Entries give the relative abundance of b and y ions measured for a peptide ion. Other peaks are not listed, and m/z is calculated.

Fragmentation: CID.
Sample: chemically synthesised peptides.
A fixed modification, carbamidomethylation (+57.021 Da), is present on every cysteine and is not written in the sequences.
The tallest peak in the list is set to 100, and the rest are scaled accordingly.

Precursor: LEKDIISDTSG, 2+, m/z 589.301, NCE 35
243.134(5.00) [b_2]
264.119(7.00) [y_3]
356.716(4.00) [b_6 2+]
371.229(2.00) [b_3]
379.146(4.00) [y_4]
457.745(5.00) [b_8 2+]
466.178(46.00) [y_5]
468.238(3.00) [y_9 2+]
486.256(14.00) [b_4]
508.269(15.00) [b_9 2+]
532.759(4.00) [y_10 2+]
551.785(12.00) [b_10 2+]
579.262(21.00) [y_6]
599.340(25.00) [b_5]
692.346(3.00) [y_7]
712.424(100.00) [b_6]
799.456(17.00) [b_7]
807.373(3.00) [y_8]
914.483(14.00) [b_8]
935.468(15.00) [y_9]
1015.531(18.01) [b_9]

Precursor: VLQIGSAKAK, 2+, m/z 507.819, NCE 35
147.113(1.00) [y_1]
213.160(23.00) [b_2]
218.150(6.00) [y_2]
341.218(58.01) [b_3]
346.245(4.00) [y_3]
399.248(5.00) [b_8 2+]
401.743(54.98) [y_8 2+]
417.282(6.00) [y_4]
434.766(1.00) [b_9 2+]
454.302(14.00) [b_4]
458.285(45.00) [y_9 2+]
561.336(100.00) [y_6]
598.356(2.00) [b_6]
669.393(3.00) [b_7]
674.420(83.01) [y_7]
797.488(4.00) [b_8]
802.478(56.01) [y_8]
868.525(12.00) [b_9]
915.562(2.00) [y_9]

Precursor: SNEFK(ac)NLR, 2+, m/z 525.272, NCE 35
175.119(23.00) [y_1]
202.082(34.01) [b_2]
286.679(2.00) [y_4 2+]
288.203(26.00) [y_2]
331.125(34.01) [b_3]
360.214(4.00) [y_5 2+]
402.246(70.02) [y_3]
424.735(25.00) [y_6 2+]
438.217(2.00) [b_7 2+]
478.193(18.01) [b_4]
481.756(16.00) [y_7 2+]
572.352(72.02) [y_4]
648.299(23.00) [b_5]
719.420(100.00) [y_5]
762.342(7.00) [b_6]
848.462(77.98) [y_6]
875.426(13.00) [b_7]

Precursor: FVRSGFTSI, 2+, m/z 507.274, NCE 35
219.134(66.99) [y_2]
247.144(13.00) [b_2]
320.182(15.00) [y_3]
347.687(2.00) [b_6 2+]
384.206(4.00) [y_7 2+]
398.211(9.00) [b_7 2+]
403.245(28.00) [b_3]
433.740(31.01) [y_8 2+]
441.727(87.99) [b_8 2+]
467.250(6.00) [y_4]
490.277(52.98) [b_4]
547.299(9.00) [b_5]
611.304(15.00) [y_6]
694.367(45.00) [b_6]
767.405(40.99) [y_7]
795.415(100.00) [b_7]
866.473(1.00) [y_8]
882.447(54.98) [b_8]

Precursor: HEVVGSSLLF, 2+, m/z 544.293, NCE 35
166.086(4.00) [y_1]
279.170(7.00) [y_2]
366.177(1.00) [b_3]
392.254(4.00) [y_3]
405.211(20.00) [b_8 2+]
461.753(100.00) [b_9 2+]
465.246(3.00) [b_4]
479.286(3.00) [y_4]
522.267(1.00) [b_5]
609.299(3.00) [b_6]
623.340(1.00) [y_6]
696.331(2.00) [b_7]
722.408(1.00) [y_7]
809.415(28.00) [b_8]
922.499(14.00) [b_9]